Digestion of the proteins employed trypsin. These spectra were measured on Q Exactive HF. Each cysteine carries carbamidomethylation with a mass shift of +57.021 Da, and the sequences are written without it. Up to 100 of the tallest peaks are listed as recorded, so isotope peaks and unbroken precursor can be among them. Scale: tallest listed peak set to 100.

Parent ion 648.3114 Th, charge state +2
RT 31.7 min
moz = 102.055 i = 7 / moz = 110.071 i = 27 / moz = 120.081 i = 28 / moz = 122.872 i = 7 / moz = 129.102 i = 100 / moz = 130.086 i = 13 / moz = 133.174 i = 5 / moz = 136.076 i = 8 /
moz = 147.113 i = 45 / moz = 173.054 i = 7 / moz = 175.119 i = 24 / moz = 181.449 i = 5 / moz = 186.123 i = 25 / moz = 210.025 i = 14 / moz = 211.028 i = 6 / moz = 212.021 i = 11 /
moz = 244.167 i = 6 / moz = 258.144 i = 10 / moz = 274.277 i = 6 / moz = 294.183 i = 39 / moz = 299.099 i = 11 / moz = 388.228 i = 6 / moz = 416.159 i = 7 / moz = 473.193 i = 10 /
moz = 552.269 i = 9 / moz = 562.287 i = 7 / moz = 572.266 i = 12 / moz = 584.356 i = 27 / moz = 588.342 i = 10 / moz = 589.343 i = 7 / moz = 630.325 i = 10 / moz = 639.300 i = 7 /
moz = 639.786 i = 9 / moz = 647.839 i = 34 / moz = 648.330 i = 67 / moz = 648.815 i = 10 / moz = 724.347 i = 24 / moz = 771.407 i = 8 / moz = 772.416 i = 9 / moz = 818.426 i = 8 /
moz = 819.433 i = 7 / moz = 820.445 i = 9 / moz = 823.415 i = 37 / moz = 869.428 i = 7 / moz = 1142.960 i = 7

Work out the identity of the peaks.
147.11 (y1), 294.18 (y2), 552.27 (y4), 724.35 (y6), 823.42 (y7), 562.29 (y10(2+)), 173.05 (b2), 473.19 (b5), 572.27 (b6), 129.10 (y1-18), 130.09 (y1-17), 639.30 (p-18(2+)), 639.79 (p-17(2+)), 102.06 (E immonium), 120.08 (F immonium)

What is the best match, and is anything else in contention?
* N(deam)GDGKVTAEEFK, high